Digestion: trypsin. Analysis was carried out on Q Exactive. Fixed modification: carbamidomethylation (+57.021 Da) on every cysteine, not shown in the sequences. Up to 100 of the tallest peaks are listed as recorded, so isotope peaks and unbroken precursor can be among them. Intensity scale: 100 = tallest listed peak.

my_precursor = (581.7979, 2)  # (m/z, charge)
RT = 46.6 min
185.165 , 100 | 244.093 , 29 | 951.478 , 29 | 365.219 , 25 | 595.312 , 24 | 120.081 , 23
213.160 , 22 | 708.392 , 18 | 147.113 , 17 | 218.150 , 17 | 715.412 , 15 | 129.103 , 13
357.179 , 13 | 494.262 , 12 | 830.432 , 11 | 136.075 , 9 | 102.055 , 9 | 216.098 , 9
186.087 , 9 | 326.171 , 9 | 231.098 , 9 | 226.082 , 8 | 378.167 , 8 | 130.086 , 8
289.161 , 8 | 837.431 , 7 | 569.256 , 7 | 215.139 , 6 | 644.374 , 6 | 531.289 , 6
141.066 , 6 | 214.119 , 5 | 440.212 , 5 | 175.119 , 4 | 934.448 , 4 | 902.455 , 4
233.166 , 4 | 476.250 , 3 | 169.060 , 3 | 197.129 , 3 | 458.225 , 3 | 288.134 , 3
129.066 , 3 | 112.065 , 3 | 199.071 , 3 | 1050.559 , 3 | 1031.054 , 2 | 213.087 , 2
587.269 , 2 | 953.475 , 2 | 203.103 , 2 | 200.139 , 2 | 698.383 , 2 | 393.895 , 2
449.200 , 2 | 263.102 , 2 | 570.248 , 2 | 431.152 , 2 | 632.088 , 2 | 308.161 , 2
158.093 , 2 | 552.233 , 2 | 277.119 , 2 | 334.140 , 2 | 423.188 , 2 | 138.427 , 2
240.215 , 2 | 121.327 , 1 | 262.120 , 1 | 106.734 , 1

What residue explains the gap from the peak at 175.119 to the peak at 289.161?
A difference of 114.042 is observed; it matches asparagine (N), residue mass 114.043.

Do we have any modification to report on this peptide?
None to report.

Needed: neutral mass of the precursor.
1161.581 Da = 2 × (m/z − 1.00728).

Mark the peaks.
175.119 y1 +R, 289.161 y2 +N, 531.289 y4 +LE, 644.374 y5 +L, 715.412 y6 +A, 830.432 y7 +D, 186.087 b2 +AN, 698.383 y6-NH3, 169.060 b2-NH3, 431.152 b4-NH3, 158.093 a2, 102.055 immonium E, 120.081 immonium F

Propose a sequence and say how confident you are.
ANFDALLENR
Confidence in the match: high

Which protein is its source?
Nickel ABC transporter periplasmicnickel-binding protein (TPE_2552, S6A963, Treponema pedis), residues 104 to 113.

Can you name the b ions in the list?
b2.